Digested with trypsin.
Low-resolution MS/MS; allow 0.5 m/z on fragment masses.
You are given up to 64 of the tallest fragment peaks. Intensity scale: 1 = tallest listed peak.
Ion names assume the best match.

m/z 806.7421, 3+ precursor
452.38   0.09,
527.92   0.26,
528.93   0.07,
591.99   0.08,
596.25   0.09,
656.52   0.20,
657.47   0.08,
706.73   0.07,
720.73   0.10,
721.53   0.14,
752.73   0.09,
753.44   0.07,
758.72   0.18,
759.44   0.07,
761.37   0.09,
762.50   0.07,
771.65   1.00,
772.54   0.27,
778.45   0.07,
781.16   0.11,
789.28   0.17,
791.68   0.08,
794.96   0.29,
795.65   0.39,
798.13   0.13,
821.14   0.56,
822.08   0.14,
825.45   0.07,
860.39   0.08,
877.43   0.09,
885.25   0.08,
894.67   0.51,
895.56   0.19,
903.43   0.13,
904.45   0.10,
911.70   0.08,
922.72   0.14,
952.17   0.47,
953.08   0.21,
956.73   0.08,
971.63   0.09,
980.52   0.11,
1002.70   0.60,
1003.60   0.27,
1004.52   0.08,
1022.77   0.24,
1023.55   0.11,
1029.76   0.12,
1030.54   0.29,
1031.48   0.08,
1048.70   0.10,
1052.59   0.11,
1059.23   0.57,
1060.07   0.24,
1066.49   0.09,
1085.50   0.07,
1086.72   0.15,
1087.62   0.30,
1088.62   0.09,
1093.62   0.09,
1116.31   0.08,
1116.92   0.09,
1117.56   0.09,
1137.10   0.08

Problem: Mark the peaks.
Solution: 527.92 is y9^2; 591.99 is y10^2; 656.52 is y11^2; 720.73 is y12^2; 771.65 is y13^2; 821.14 is y14^2; 894.67 is y15^2; 952.17 is y16^2; 1002.70 is y17^2; 1059.23 is y18^2; 1116.92 is y19^2; 778.45 is b6; 877.43 is b7

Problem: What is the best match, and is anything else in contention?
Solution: WDLTDFVTEEQPPRPEFLAK [90%]

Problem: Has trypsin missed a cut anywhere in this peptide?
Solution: Missed sites: 0.

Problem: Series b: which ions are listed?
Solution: b6 and b7.

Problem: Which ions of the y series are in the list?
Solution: y9, y10, y11, y12, y13, y14, y15, y16, y17, y18 and y19.